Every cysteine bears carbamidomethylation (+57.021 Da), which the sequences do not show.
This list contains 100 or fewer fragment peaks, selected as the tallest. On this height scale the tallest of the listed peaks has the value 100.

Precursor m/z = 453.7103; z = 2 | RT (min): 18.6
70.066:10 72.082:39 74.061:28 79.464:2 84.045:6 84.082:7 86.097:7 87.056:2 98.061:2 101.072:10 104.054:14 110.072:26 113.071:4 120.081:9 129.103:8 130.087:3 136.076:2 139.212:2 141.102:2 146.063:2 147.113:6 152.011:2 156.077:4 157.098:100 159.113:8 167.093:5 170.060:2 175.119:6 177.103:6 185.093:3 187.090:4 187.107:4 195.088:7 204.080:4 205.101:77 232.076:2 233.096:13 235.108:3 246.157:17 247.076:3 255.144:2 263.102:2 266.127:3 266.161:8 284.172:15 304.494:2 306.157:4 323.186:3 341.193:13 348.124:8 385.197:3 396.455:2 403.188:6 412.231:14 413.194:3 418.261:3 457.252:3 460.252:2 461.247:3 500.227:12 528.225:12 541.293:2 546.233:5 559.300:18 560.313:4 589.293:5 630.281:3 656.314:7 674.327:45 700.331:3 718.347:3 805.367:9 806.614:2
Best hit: TMDFAGHK, probability 99%
Mods: none
Calculated mass: 905.4065 Da
Error: -0.5 ppm
Matched intensity: 53%
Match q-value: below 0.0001
Protein match: Ketol-acid reductoisomerase, mitochondrial (FUG_LOCUS35183, A0A4E9E472)
Position in protein: 59-66
Stretches of unproven order: none
Explained peaks:
* 205.101 = a2+
* 674.327 = y6+
* 74.061 = a1+
* 110.072 = immonium H
* 559.300 = y5+
* 284.172 = y2+
* 104.054 = immonium M
* 412.231 = y4+
* 233.096 = b2+
* 341.193 = y3+
* 805.367 = y7+
* 120.081 = immonium F
* 129.103 = y1-H2O+
* 348.124 = b3+
* 266.161 = y2-H2O+
* 84.082 = immonium K-NH3
* 656.314 = y6-H2O+
* 195.088 = GH internal
* 403.188 = y7++
* 147.113 = y1+
* 167.093 = GH-CO internal
* 247.076 = MD internal
* 235.108 = DF-CO internal
* 130.087 = y1-NH3+
* 266.127 = AGH internal
* 323.186 = y3-H2O+
* 413.194 = FAGH internal
* 263.102 = DF internal

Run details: Biological source: Fusarium graminearum. The sample: extract: stress granule-enriched fraction. Proteins were subjected to digestion with trypsin. MS/MS acquired on Q Exactive.